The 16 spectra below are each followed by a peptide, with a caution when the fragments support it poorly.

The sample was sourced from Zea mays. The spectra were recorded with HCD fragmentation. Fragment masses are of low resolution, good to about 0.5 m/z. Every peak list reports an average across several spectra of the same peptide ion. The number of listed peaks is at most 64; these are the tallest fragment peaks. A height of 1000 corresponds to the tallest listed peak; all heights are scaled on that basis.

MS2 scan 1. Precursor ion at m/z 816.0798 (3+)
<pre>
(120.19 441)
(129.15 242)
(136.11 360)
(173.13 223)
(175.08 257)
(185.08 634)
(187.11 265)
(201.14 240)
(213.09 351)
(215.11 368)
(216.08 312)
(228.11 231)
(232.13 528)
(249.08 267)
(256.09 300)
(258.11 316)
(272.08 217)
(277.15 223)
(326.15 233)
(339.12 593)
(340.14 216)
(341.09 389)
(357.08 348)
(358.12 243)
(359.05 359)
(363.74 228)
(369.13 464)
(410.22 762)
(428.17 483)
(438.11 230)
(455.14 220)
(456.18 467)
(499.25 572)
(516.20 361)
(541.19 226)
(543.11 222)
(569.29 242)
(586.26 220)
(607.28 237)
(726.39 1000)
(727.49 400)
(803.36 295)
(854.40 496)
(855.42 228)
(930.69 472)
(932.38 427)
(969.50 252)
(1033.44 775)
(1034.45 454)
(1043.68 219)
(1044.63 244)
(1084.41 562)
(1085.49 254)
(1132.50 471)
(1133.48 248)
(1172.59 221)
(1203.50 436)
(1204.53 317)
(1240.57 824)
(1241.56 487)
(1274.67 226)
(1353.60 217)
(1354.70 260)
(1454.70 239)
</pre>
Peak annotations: y6 = 726.39, y11 = 1240.57, y3++ = 185.08, y9 = 1084.41, y2 = 232.13, y7 = 854.40, y11 iso1 = 1241.56, y16++ = 930.69, b5-H2O = 456.18, y3 = 369.13, Imm-F = 120.19, y6 iso1 = 727.49, b4-H2O = 341.09, y4 = 516.20, Imm-Y = 136.11, b4 = 359.05, b3 = 258.11, y1 = 175.08, y9 iso1 = 1085.49, y8 = 969.50, y18++ = 1044.63, b6-H2O = 569.29, y13 = 1454.70, y7 iso1 = 855.42, y6++ = 363.74, y12 = 1353.60
First choice: SGLTN[+0.9840]IEYLTLGVDDQPLFHGR [weak, 55%]; else SGLTNIEYLTLGVDDQ[+0.9840]PLFHGR [weak, 45%]
These differ only in where the modification sits.
Protein: Beta-amylase (BMY1, P55005)

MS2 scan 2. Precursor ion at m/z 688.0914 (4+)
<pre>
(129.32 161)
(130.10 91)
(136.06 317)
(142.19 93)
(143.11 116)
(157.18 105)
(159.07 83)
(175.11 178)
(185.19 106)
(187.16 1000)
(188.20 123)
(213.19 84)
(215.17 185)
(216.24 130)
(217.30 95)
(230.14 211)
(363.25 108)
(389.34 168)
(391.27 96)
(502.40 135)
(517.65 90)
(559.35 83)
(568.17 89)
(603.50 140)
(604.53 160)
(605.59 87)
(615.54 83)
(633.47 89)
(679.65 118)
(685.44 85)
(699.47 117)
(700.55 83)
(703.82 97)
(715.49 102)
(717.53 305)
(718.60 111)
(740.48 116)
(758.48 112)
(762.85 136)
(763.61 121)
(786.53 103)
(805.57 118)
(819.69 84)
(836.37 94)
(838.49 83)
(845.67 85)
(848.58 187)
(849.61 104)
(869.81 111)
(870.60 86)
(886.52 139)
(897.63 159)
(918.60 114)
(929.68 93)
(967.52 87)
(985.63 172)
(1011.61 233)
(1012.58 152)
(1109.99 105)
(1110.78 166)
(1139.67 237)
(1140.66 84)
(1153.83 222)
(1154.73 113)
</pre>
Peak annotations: a2 = 187.16, Imm-Y = 136.06, y6 = 717.53, y9 = 1139.67, y8 = 1011.61, y19++ = 1153.83, y7 = 848.58, b2 = 215.17, y1 = 175.11, y3 = 389.34, y5 = 603.50, y4 = 502.40, y6-H2O = 699.47, b13-H2O++ or y18+++ = 740.48, y6 iso1 = 718.60, y1-H2O = 157.18, y7 iso1 = 849.61, y15++ = 929.68, y9 iso1 = 1140.66, b11++ = 615.54
First choice: TITQSPTYHEAHMIQYMNTIITR [very strong, 99%]
Explained intensity: 46%

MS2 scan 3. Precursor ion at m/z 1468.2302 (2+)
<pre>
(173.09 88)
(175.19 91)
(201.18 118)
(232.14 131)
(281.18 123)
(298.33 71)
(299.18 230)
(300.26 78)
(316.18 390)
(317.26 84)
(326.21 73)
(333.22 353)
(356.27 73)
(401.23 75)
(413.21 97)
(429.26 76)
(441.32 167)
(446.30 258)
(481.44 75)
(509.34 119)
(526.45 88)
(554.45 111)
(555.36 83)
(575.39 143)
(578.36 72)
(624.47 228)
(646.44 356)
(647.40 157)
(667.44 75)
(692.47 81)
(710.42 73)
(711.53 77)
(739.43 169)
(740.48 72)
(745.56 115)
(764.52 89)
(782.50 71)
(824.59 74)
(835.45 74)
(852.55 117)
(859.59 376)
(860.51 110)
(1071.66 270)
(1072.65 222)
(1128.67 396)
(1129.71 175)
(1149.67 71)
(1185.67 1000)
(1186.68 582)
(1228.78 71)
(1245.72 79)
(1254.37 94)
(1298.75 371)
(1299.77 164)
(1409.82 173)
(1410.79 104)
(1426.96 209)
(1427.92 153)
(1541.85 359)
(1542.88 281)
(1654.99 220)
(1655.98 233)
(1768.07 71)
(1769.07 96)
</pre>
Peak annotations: y12 = 1185.67, y12 iso1 = 1186.68, y11 = 1128.67, b3 = 316.18, y8 = 859.59, y13 = 1298.75, y15 = 1541.85, y6 = 646.44, y3 = 333.22, y15 iso1 = 1542.88, y10 = 1071.66, y4 = 446.30, y16 iso1 = 1655.98, b3-NH3 = 299.18, y10 iso1 = 1072.65, y16 = 1654.99, y14 = 1426.96, y11 iso1 = 1129.71, y14-NH3 = 1409.82, y13 iso1 = 1299.77, y6 iso1 = 647.40, y14 iso1 = 1427.92, y5 = 575.39, y2 = 232.14, b5-NH3 = 509.34, b2 = 201.18, y7 = 745.56, y8 iso1 = 860.51, y14-NH3 iso1 = 1410.79, y17 iso1 = 1769.07, y24++ = 1254.37, y1 = 175.19, b5 = 526.45, a2 = 173.09, b7-NH3 = 711.53, a4 = 401.23, b7-H2O = 710.42, y17 = 1768.07, b3-H2O = 298.33
First choice: SLDLPSN[+0.9840]PLDDIIDQLGGPDNVAEITGR [weak, 50%]; else SLDLPSNPLDDIIDQ[+0.9840]LGGPDNVAEITGR [very weak, 30%]; else SLDLPSNPLDDIIDQLGGPDN[+0.9840]VAEITGR [very weak, 15%]
These differ only in where the modification sits.

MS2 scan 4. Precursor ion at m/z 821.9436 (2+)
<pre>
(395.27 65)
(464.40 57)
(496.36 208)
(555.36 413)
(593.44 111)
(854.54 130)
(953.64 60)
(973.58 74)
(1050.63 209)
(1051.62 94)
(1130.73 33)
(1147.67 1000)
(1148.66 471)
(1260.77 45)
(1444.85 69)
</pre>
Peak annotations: y11 = 1147.67, y11 iso1 = 1148.66, y5 = 555.36, y10 = 1050.63, b5 = 496.36, y8 = 854.54, b6 = 593.44, y10 iso1 = 1051.62, y14 = 1444.85, y9 = 953.64, y12 = 1260.77, y11-NH3 = 1130.73
First choice: TPSPIPPVAVEPPADR [strong, 90%]
Explained intensity: 94%

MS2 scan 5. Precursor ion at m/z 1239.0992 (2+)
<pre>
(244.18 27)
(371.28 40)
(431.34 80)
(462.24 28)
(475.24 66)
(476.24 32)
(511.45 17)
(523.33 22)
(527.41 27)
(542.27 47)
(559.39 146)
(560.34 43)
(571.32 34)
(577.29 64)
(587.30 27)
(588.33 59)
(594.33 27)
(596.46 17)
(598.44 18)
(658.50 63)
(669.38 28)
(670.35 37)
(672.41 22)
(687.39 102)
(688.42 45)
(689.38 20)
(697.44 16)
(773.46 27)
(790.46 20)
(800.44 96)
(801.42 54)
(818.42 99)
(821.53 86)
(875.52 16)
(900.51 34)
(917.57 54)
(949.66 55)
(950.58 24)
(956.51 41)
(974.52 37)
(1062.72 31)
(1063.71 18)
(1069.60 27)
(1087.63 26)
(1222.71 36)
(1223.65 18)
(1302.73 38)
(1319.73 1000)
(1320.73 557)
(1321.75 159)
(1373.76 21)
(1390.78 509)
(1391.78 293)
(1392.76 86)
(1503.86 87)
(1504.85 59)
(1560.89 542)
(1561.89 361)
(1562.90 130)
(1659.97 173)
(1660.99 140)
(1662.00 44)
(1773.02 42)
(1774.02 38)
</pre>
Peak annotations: y11 = 1319.73, y11 iso1 = 1320.73, y14 = 1560.89, y12 = 1390.78, y14 iso1 = 1561.89, y12 iso1 = 1391.78, y15 = 1659.97, y5 = 559.39, y15 iso1 = 1660.99, b6-H2O = 687.39, b7 = 818.42, b7-H2O = 800.44, y13 = 1503.86, y7 = 821.53, y4 = 431.34, b5 = 577.29, y6 = 658.50, y13 iso1 = 1504.85, y8 = 949.66, b8 = 917.57, y5-NH3 = 542.27, y5 iso1 = 560.34, y16 = 1773.02, b9-H2O = 956.51, y16 iso1 = 1774.02, y11-NH3 = 1302.73, b9 = 974.52, y10 = 1222.71, b8-NH3 = 900.51, y9 = 1062.72, b4 = 462.24, b10-H2O = 1069.60, b10 = 1087.63, y8 iso1 = 950.58, y12-NH3 = 1373.76, a7 = 790.46, y10 iso1 = 1223.65, y9 iso1 = 1063.71
First choice: TEC[+57.0215]ADQLVGLAPC[+57.0215]LQYVQGQAR [very strong, 99%]
Explained intensity: 82%

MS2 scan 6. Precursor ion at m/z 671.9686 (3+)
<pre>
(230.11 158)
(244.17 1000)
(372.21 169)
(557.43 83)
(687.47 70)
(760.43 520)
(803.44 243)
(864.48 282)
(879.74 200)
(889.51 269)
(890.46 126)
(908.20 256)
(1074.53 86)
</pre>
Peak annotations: y2 = 244.17, y7 = 760.43, b9-H3PO4 = 864.48, y8 = 889.51, y17-H3PO4++ = 908.20, y16-H3PO4++ = 879.74, y3 = 372.21, b3 = 230.11, y8 iso1 = 890.46
First choice: TGAT[+79.9663]PRPSNYEDDASKPK [weak, 50%]; else TGATPRPS[+79.9663]NYEDDASKPK [very weak, 30%]
These differ only in where the modification sits.

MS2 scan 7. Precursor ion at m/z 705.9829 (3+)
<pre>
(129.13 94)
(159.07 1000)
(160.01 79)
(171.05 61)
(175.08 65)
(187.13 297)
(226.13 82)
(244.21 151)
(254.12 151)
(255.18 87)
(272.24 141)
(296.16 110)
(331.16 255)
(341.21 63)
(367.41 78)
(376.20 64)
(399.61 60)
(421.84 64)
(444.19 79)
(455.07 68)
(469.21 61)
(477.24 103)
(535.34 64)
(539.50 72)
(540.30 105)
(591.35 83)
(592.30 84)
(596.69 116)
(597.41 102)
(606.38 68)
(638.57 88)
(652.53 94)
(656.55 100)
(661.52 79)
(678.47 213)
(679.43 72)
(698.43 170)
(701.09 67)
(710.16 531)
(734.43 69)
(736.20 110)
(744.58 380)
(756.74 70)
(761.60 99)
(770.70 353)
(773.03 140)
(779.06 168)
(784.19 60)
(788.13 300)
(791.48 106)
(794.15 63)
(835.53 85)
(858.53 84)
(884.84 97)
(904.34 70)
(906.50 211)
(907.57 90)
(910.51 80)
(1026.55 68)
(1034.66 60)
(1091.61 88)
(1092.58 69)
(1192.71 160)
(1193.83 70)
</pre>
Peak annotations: Imm-W = 159.07, y13++ = 710.16, y14-H3PO4++ = 744.58, y15-H3PO4++ = 788.13, b3 = 331.16, y6 = 678.47, y8 = 906.50, b6 = 698.43, y11 = 1192.71, y2-NH3 = 272.24, y5++ = 296.16, y7 = 791.48, y4 = 477.24, y8 iso1 = 907.57, y10 = 1091.61, y5 = 591.35, b4 = 444.19, y6 iso1 = 679.43, y11 iso1 = 1193.83, y10 iso1 = 1092.58, y13-H2O++ = 701.09, y1 = 175.08, y3 = 376.20, y9 = 1034.66
First choice: SGWLSS[+79.9663]PETGKDISNTSNR [strong, 85%]; else SGWLS[+79.9663]SPETGKDISNTSNR [very weak, 10%]
These differ only in where the modification sits.
Explained intensity: 53%

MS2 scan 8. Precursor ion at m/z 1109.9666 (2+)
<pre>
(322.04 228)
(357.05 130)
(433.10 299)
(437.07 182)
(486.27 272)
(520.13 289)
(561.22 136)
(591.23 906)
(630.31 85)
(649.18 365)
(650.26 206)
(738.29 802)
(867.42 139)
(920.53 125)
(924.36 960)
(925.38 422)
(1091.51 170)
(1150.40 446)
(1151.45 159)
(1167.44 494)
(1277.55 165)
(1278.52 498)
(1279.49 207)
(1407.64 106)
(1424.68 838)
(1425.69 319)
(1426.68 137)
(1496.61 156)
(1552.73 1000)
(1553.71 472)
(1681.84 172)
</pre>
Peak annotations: y14 = 1552.73, y8 or b9 = 924.36, y5 = 591.23, y12 = 1424.68, y6 = 738.29, y11-NH3 or b12-NH3 = 1278.52, y10 = 1167.44, y14 iso1 = 1553.71, b6-H2O = 649.18, y12 iso1 = 1425.69, b5-H2O = 520.13, y4-H2O = 486.27, b6-H2O iso1 = 650.26, b4 = 437.07, y15 = 1681.84, y11-H2O or b12-H2O = 1277.55, y7 = 867.42, y17++ = 920.53, y12-NH3 = 1407.64
First choice: SEYGTEGAEQQDGEFSEDLK [very strong, 99%]
Explained intensity: 76%

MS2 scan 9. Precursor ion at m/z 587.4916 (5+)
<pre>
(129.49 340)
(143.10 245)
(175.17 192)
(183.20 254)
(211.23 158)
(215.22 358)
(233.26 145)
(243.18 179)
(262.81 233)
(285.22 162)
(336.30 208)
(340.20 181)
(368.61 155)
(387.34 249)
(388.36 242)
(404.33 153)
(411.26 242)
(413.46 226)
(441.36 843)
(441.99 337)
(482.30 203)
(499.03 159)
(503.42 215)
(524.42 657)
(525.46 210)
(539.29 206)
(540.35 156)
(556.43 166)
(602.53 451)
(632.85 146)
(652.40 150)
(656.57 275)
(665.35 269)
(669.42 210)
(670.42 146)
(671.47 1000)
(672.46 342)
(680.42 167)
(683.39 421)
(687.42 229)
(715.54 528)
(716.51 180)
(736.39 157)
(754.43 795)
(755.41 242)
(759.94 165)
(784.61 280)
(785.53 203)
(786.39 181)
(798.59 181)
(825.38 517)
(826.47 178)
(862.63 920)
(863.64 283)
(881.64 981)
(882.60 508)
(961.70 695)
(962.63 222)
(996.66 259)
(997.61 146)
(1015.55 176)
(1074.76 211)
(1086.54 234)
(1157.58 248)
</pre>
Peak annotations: y5 = 671.47, y7 = 881.64, y7++ = 441.36, b9 = 754.43, y4 = 524.42, b10 = 825.38, y7 iso1 = 882.60, b8 = 683.39, y5 iso1 = 672.46, y6 = 784.61, y11++ or y17+++ = 656.57, b8-H2O = 665.35, y8 = 996.66, y3 = 387.34, b9 iso1 = 755.41, b4 = 411.26, y4++ = 262.81, b10++ = 413.46, y4 iso1 = 525.46, y5++ = 336.30, b6 = 539.29, b5 = 482.30, y1 = 175.17, b3 = 340.20, b10 iso1 = 826.47, y18+++ = 680.42, y8++ = 499.03, b9-H2O = 736.39, y8 iso1 = 997.61
First choice: SDHAAGSGAAAAATQAHFDSIDPLFHVLR [very strong, 99%]
Explained intensity: 53%

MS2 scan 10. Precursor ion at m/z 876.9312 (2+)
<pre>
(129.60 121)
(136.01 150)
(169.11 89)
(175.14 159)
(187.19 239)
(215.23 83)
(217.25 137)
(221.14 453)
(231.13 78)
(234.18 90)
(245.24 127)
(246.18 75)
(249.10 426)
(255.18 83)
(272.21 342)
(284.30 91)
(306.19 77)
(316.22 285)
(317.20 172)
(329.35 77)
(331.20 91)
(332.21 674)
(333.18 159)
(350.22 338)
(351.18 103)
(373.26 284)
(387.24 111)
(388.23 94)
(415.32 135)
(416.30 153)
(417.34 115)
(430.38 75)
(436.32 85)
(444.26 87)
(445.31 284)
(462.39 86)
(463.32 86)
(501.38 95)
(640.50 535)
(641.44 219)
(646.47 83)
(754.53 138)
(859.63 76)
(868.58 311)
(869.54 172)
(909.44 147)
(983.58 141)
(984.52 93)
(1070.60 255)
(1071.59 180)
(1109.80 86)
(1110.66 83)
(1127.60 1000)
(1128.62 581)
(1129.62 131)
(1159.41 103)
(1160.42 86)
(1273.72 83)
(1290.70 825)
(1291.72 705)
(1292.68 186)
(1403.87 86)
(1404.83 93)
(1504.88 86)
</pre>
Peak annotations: y11 = 1127.60, y12 = 1290.70, y12 iso1 = 1291.72, b3-H2O = 332.21, y11 iso1 = 1128.62, y6 = 640.50, a2 = 221.14, b2 = 249.10, y2 = 272.21, b3 = 350.22, y3 = 373.26, b4-H2O = 445.31, y10 = 1070.60, y6 iso1 = 641.44, y10 iso1 = 1071.59, y1 = 175.14, Imm-Y = 136.01, y9 = 983.58, y7 = 754.53, b3 iso1 = 351.18, y13 iso1 = 1404.83, y9 iso1 = 984.52, y13 = 1403.87, b4 = 463.32, y14 = 1504.88, y12-NH3 = 1273.72, y2-NH3 = 255.18, b2-H2O = 231.13
First choice: TFTIYGSDNNPGLTPR [very strong, 99%]
Explained intensity: 66%

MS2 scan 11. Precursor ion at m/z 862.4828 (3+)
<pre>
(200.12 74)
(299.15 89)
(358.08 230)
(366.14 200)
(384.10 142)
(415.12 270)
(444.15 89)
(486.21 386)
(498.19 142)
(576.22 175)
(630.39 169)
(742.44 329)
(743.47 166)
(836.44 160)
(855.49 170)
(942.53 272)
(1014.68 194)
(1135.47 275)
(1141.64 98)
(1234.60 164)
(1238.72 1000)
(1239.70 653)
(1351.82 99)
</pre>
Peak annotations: y12 = 1238.72, y12 iso1 = 1239.70, y7 = 742.44, b10 = 1135.47, y9 = 942.53, b3 = 358.08, b5 = 576.22, y8 = 855.49, y7 iso1 = 743.47, b11 = 1234.60, y5-H2O = 498.19, y13 = 1351.82, y11 = 1141.64, y2-H2O = 200.12
First choice: VEEAFFNQVAVLPQASLILLANAK [strong, 90%]
Explained intensity: 69%

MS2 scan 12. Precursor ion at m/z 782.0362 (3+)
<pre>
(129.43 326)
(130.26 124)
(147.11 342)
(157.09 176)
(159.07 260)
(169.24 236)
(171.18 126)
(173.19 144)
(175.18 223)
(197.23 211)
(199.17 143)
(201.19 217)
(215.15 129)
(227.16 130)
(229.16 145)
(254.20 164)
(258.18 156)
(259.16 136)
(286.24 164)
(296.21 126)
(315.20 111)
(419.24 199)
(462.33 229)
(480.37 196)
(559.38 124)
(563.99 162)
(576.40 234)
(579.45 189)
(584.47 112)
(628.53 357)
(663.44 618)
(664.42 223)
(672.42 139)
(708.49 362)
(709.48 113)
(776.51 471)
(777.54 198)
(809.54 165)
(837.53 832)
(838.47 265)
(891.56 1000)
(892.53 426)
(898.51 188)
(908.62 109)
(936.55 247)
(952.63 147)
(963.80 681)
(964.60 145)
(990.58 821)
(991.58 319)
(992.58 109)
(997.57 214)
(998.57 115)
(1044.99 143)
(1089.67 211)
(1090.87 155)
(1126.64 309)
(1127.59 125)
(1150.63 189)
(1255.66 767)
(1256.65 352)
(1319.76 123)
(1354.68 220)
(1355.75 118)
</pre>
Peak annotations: y7 = 891.56, y8 = 990.58, b11 = 1255.66, y16++ = 963.80, y5 = 663.44, y6 = 776.51, y7 iso1 = 892.53, b11++ = 628.53, b11 iso1 = 1256.65, y1 or a2 = 147.11, y8 iso1 = 991.58, b10 = 1126.64, Imm-W = 159.07, y4 = 576.40, y3 = 462.33, y5 iso1 = 664.42, b2 = 175.18, b12 = 1354.68, b9 = 997.57, y9 = 1089.67, b4 = 419.24, y6 iso1 = 777.54, b8 = 898.51, b2-H2O = 157.09, b3-H2O = 286.24, b10++ = 563.99, y9 iso1 = 1090.87, b6 = 672.42, b10 iso1 = 1127.59, y4-NH3 = 559.38, b12 iso1 = 1355.75, b9 iso1 = 998.57
First choice: SSEDPRPEVEEVVDISNWEK [very strong, 99%]
Explained intensity: 63%

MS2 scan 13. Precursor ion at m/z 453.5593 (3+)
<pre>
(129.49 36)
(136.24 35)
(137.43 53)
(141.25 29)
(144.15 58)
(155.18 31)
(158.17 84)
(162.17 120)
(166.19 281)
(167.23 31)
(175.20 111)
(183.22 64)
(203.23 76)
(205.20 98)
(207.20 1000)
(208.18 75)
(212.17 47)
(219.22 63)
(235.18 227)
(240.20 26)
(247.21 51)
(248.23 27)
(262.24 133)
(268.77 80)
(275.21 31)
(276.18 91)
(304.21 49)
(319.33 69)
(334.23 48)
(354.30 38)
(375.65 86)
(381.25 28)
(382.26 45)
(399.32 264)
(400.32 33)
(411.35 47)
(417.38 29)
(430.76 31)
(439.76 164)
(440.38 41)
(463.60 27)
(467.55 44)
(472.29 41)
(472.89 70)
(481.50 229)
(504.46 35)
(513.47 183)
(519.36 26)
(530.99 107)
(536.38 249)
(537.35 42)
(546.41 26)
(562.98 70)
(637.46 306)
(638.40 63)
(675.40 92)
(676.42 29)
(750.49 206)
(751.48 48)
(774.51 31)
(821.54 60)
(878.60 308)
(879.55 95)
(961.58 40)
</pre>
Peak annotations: a2 = 207.20, y8 = 878.60, y5 = 637.46, y3 = 399.32, y4 = 536.38, b2 = 235.18, y6 = 750.49, y9++ = 513.47, y8++ = 439.76, y2 = 262.24, y1 = 175.20, y8 iso1 = 879.55, y10+++ or y6++ = 375.65, y1-NH3 = 158.17, y10++ = 562.98, y5 iso1 = 638.40, y7 = 821.54, b3 = 334.23, y6 iso1 = 751.48, y7++ = 411.35, y3-NH3 = 382.26, y4 iso1 = 537.35, y3 iso1 = 400.32, y4-NH3 = 519.36
First choice: SFVM[+15.9949]GALTHHSR [very strong, 99%]
Explained intensity: 61%

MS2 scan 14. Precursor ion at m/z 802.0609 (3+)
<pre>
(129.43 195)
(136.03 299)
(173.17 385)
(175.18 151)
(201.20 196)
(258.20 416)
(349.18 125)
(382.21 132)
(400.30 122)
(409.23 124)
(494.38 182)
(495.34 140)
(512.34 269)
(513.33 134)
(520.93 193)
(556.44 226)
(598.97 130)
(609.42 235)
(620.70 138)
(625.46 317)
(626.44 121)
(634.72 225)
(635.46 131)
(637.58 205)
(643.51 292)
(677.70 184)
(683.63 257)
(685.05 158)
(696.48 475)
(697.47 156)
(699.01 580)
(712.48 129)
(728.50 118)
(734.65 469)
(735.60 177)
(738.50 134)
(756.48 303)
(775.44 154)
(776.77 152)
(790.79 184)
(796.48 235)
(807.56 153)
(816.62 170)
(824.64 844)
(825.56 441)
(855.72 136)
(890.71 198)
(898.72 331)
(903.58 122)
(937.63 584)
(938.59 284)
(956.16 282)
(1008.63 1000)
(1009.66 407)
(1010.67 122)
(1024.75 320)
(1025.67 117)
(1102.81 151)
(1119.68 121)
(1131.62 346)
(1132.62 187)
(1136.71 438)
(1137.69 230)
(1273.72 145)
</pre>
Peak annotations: y9 = 1008.63, y7 = 824.64, y8 = 937.63, b12++ = 699.01, y6 = 696.48, b13++ = 734.65, y7 iso1 = 825.56, y10 = 1136.71, b3 = 258.20, y9 iso1 = 1009.66, a2 = 173.17, b10 = 1131.62, y15++ = 898.72, y17++ = 1024.75, y5 = 625.46, b7 = 756.48, Imm-Y = 136.03, y8 iso1 = 938.59, y16++ = 956.16, y4 = 512.34, y17+++ = 683.63, b6 = 609.42, precursor-H2O+++ = 796.48, y10 iso1 = 1137.69, y11++ = 637.58, b16++ = 890.71, b2 = 201.20, b10 iso1 = 1132.62, b5 = 494.38, y6 iso1 = 697.47, y13++ = 776.77, y19++ = 1102.81, y1 = 175.18, y11 = 1273.72, b7-H2O = 738.50, y3 or y6++ = 349.18, y10-NH3 = 1119.68, y5 iso1 = 626.44, a7 = 728.50
First choice: SLGVHDFPYDHQALQAIYSSR [very strong, 99%]
Explained intensity: 75%
Protein: Ent-copalyl diphosphate synthase 2, chloroplastic (CPPS2, A0A1D6K6U5)

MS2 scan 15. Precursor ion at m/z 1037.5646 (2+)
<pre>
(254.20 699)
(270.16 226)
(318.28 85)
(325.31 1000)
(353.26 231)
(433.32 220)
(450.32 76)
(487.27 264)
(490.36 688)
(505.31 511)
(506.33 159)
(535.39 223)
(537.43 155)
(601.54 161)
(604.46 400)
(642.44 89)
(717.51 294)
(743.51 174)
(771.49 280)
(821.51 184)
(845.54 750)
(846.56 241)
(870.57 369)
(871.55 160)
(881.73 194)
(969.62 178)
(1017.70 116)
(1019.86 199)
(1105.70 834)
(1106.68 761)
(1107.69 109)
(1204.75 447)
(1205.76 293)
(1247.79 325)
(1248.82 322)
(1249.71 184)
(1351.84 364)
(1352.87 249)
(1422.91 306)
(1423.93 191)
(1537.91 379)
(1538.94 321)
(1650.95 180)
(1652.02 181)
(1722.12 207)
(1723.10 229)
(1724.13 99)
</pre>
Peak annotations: a4 = 325.31, y11 = 1105.70, y9 = 845.54, b3 = 254.20, y5 = 505.31, y12 = 1204.75, y6 = 604.46, y15 = 1537.91, b9 = 870.57, y13 = 1351.84, y15 iso1 = 1538.94, y14 = 1422.91, y7 = 717.51, y12 iso1 = 1205.76, y8-NH3 = 771.49, y5-H2O = 487.27, y13 iso1 = 1352.87, y9 iso1 = 846.56, b4 = 353.26, y17 iso1 = 1723.10, y17 = 1722.12, y14 iso1 = 1423.93, y16 iso1 = 1652.02, y16 = 1650.95, b10 = 969.62, b9 iso1 = 871.55, y5 iso1 = 506.33, b6 = 537.43
First choice: VPGVALDAFVFLGALVEGDGK [very strong, 99%]
Explained intensity: 69%

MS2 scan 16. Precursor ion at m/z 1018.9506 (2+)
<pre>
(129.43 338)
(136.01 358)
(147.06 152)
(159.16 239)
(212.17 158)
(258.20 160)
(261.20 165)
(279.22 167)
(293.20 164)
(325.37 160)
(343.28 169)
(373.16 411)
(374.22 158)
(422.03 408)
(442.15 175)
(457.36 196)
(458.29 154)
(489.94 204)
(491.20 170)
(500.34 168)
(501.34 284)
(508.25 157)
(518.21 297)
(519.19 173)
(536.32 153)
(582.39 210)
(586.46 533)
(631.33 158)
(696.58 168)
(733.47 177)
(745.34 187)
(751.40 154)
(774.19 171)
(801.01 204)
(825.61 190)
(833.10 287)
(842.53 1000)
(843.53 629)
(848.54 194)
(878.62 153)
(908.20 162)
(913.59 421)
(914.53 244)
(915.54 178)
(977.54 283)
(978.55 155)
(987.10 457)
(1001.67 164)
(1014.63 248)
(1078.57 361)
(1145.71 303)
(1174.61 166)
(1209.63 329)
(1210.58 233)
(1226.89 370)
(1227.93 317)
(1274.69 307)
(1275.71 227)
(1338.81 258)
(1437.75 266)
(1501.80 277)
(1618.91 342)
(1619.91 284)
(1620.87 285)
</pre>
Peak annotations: y5 = 586.46, b4 = 373.16, y9 = 1078.57, Imm-Y = 136.01, y10 = 1209.63, b5-H2O = 518.21, y13++ = 833.10, y8 = 977.54, y12 = 1501.80, y11 = 1338.81, b2 = 159.16, y10 iso1 = 1210.58, y7 = 848.54, y3 = 343.28, b3 = 258.20, y3-H2O = 325.37, a5 = 508.25, y8 iso1 = 978.55, y12++ = 751.40, b5 = 536.32, y1 = 147.06
First choice: SAVDYYEMTEM[+15.9949]DSRPVK [very strong, 99%]
Explained intensity: 32%